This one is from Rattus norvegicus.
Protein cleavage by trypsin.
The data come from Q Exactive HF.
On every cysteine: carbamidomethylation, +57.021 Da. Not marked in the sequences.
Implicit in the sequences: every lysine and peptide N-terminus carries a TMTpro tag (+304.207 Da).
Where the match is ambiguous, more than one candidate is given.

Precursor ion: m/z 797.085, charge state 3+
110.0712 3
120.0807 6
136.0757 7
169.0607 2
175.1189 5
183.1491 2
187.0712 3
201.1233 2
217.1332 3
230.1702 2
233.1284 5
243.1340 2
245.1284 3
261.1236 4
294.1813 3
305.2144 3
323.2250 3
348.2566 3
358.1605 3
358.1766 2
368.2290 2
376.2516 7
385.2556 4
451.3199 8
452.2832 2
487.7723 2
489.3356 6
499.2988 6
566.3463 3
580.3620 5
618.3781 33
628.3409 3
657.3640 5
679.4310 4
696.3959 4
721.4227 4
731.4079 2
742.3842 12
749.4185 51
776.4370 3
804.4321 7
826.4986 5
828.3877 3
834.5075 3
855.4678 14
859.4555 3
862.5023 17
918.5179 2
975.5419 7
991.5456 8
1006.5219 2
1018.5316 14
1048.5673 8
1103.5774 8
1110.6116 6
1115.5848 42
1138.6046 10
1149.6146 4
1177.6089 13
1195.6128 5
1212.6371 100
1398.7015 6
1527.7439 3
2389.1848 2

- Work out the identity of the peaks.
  [(136.0757, "imm(Y)"), (169.0607, "internal EG-H2O"), (175.1189, "y1"), (187.0712, "internal EG"), (233.1284, "internal PY-CO"), (243.1340, "internal IE"), (261.1236, "internal PY"), (305.2144, "whole tag"), (348.2566, "a1"), (358.1766, "internal PPY"), (368.2290, "y3-NH3"), (376.2516, "b1"), (385.2556, "y3"), (489.3356, "b2"), (499.2988, "y4"), (618.3781, "b3"), (628.3409, "y5"), (721.4227, "a4"), (731.4079, "b4-H2O"), (742.3842, "y6"), (749.4185, "b4"), (834.5075, "a5"), (855.4678, "y7"), (862.5023, "b5"), (991.5456, "b6"), (1018.5316, "y8"), (1048.5673, "b7"), (1115.5848, "y9"), (1149.6146, "a8"), (1177.6089, "b8"), (1195.6128, "y10-NH3"), (1212.6371, "y10"), (1398.7015, "y12"), (1527.7439, "y13")]

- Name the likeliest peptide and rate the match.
  AIEMIEGEPPYLNENPLR (confidence 0.99)

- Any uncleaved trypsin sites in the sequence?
  There are none.

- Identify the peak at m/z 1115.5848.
  The identity of the m/z 1115.5848 peak is y9: the last 9 residues (PYLNENPLR), charge 1+.

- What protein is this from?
  Serine/threonine-protein kinase PAK 1 (Pak1, P35465), residues 453 to 470.